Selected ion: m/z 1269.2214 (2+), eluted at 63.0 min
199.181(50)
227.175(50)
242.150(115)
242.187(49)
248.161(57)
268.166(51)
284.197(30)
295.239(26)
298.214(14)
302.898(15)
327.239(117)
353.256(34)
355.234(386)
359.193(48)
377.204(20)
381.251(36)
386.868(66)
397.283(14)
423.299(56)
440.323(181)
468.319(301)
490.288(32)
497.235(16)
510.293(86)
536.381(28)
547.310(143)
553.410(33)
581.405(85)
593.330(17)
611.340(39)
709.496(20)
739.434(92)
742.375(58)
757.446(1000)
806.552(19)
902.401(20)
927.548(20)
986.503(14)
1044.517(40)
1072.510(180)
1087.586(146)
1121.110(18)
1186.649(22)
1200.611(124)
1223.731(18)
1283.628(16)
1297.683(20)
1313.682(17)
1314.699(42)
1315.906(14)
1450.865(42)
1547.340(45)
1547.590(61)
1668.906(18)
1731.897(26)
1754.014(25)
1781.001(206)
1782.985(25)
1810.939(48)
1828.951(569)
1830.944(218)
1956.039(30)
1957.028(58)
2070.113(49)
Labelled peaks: y2 (248.161), y3 (377.204), y4 (490.288), y5 (547.310), y7 (757.446), y9 (927.548), y10 (1087.586), y11 (1186.649), y12 (1314.699), y17 (1731.897), y18 (1828.951), y19 (1957.028), y20 (2070.113), b2 (227.175), b3 (298.214), b4 (355.234), b5 (468.319), b6 (581.405), b7 (709.496), b8 (806.552), b13 (1223.731), b15 (1450.865), b18 (1781.001), y3-H2O (359.193), y7-H2O (739.434), y12-NH3 (1297.683), y18-H2O (1810.939), a2 (199.181), a4 (327.239), a5 (440.323), a6 (553.410), int IAG (242.150), int LK (242.187), int GIP (268.166), int GLL (284.197), int GIPL (381.251), int PLGLE (510.293), int PLGLET (611.340)
Leading candidate: IIAGLLKPSSGSVQVC(cam)GIPLGLETK, 99%
Elemental formula: C113H197N29O34S | Calculated monoisotopic mass: 2536.4298 Da | Mass error: -0.6 ppm | Share of listed intensity explained: 78% | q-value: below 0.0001 | Protein match: ABC transporter ATP-binding protein (FUT82_10525, A0A0B7GYV7) | Measured neutral mass: 2536.428 Da | Stretches of unproven order: S9-V13, G17-I18, P19-L20, T24-K25

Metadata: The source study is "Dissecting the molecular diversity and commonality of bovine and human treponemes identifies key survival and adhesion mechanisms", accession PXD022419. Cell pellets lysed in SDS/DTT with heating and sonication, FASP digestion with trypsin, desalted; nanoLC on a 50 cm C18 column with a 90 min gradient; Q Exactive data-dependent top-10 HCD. Conditions of this sample: organism: Treponema phagedenis; material: cell pellet. For digestion, trypsin was used. The experiment used Q Exactive as its mass spectrometer.